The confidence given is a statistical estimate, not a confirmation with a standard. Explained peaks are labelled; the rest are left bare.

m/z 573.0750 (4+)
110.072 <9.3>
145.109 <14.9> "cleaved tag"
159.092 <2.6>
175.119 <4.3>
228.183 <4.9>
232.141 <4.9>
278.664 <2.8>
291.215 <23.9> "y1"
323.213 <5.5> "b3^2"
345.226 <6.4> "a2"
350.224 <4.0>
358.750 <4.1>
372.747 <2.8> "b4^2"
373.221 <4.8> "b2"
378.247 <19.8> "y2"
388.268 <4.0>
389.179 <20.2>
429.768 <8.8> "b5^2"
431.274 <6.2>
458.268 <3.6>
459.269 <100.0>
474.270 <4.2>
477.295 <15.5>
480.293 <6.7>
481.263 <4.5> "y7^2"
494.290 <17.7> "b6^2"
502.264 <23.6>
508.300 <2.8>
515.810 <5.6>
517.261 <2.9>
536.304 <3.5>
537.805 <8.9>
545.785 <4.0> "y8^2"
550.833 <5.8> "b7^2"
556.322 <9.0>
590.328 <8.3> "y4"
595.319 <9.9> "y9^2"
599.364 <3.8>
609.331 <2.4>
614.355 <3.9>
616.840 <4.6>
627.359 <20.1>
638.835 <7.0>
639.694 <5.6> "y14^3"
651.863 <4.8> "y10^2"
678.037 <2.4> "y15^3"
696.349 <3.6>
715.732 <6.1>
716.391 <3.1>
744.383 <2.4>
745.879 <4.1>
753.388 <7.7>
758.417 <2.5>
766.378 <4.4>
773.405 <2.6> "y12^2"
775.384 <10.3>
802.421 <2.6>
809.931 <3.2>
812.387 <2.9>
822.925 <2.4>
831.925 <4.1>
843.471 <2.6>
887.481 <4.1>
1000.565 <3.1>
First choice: [iTRAQ4plex]-IDK[iTRAQ4plex]VNEIVETNRPDSK[iTRAQ4plex]
Reliability: firm, 99%
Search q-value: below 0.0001
Protein match: 26S proteasome non-ATPase regulatory subunit 6 (Psmd6, Q99JI4)
Protein positions: 347-362
Taxon: Mus musculus
Stretches of unproven order: T10-R12, P13-D14

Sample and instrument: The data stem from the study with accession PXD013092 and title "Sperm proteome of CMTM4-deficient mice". The sample comes from Mus musculus. Conditions of this sample: material: sperm; itraq mix: Cmtm4 knockout and wild type. Digestion was done with trypsin. Tandem mass spectra were obtained on Q Exactive.